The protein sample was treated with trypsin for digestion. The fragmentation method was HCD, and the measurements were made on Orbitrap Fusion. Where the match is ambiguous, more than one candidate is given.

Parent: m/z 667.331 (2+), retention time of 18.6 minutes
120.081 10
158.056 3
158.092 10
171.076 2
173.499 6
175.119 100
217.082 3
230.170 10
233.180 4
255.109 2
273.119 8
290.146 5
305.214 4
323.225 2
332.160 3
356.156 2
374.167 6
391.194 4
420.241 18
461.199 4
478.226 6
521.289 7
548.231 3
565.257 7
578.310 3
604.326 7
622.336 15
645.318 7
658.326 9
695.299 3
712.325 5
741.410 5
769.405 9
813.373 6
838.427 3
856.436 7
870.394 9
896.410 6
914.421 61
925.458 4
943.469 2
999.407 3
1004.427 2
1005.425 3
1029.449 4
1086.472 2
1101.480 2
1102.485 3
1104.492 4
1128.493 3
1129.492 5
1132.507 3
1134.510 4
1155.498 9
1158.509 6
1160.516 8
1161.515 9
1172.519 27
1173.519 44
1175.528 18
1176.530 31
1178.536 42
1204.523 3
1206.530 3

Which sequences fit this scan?
(+304.21)-DTTFSSTDR - secure, 99%

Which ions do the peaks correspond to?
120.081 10 imm F
158.056 3 unassigned
158.092 10 y1-17
171.076 2 unassigned
173.499 6 unassigned
175.119 100 y1
217.082 3 internal TD
230.170 10 unassigned
233.180 4 unassigned
255.109 2 unassigned
273.119 8 y2-17
290.146 5 y2
305.214 4 tag ion
323.225 2 unassigned
332.160 3 unassigned
356.156 2 unassigned
374.167 6 y3-17
391.194 4 y3
420.241 18 b1
461.199 4 y4-17
478.226 6 y4
521.289 7 b2
548.231 3 y5-17
565.257 7 y5
578.310 3 unassigned
604.326 7 b3-18
622.336 15 b3
645.318 7 unassigned
658.326 9 precursor-18(2+)
695.299 3 y6-17
712.325 5 y6
741.410 5 a4
769.405 9 b4
813.373 6 y7
838.427 3 b5-18
856.436 7 b5
870.394 9 unassigned
896.410 6 y8-18
914.421 61 y8
925.458 4 b6-18
943.469 2 b6
999.407 3 unassigned
1004.427 2 unassigned
1005.425 3 unassigned
1029.449 4 unassigned
1086.472 2 unassigned
1101.480 2 unassigned
1102.485 3 unassigned
1104.492 4 unassigned
1128.493 3 unassigned
1129.492 5 unassigned
1132.507 3 unassigned
1134.510 4 unassigned
1155.498 9 unassigned
1158.509 6 unassigned
1160.516 8 unassigned
1161.515 9 unassigned
1172.519 27 unassigned
1173.519 44 unassigned
1175.528 18 unassigned
1176.530 31 unassigned
1178.536 42 unassigned
1204.523 3 unassigned
1206.530 3 unassigned

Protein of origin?
Oligodendrocyte-myelin glycoprotein (Omg, F7EYB9), residues 324 to 332 (other genes whose proteins hold it: 1).

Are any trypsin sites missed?
None present.